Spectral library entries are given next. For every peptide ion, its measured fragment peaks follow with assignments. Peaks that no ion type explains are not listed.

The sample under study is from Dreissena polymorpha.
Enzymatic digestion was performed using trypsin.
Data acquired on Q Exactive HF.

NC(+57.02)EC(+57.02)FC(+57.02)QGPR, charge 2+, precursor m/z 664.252
mass=102.056 y=11 label=immonium E
mass=120.081 y=15 label=immonium F
mass=133.043 y=28 label=immonium C(cam)
mass=158.092 y=9 label=y1-NH3+
mass=175.119 y=13 label=y1+
mass=247.085 y=10 label=a2+
mass=255.145 y=9 label=y2-NH3+
mass=258.053 y=14 label=b2-NH3+
mass=262.085 y=12 label=int(C(+57.02)E-CO)
mass=272.070 y=5 label=int(C(+57.02)E-H2O)
mass=272.172 y=24 label=y2+
mass=275.081 y=56 label=b2+
mass=280.110 y=4 label=int(C(+57.02)F-CO)
mass=289.097 y=5 label=int(C(+57.02)Q)
mass=290.080 y=14 label=int(C(+57.02)E)
mass=308.105 y=4 label=int(C(+57.02)F)
mass=312.167 y=3 label=y3-NH3+
mass=329.193 y=57 label=y3+
mass=386.114 y=4 label=b3-H2O+
mass=387.095 y=10 label=b3-NH3+
mass=404.122 y=22 label=b3+
mass=440.227 y=14 label=y4-NH3+
mass=450.113 y=4 label=int(C(+57.02)EC(+57.02))
mass=457.250 y=27 label=y4+
mass=468.138 y=3 label=int(C(+57.02)FC(+57.02))
mass=600.257 y=9 label=y5-NH3+
mass=617.281 y=74 label=y5+
mass=747.323 y=5 label=y6-NH3+
mass=764.351 y=73 label=y6+
mass=907.352 y=4 label=y7-NH3+
mass=924.382 y=98 label=y7+
mass=1035.415 y=13 label=y8-H2O+
mass=1036.403 y=13 label=y8-NH3+
mass=1053.424 y=100 label=y8+
Chance of being right: 0.99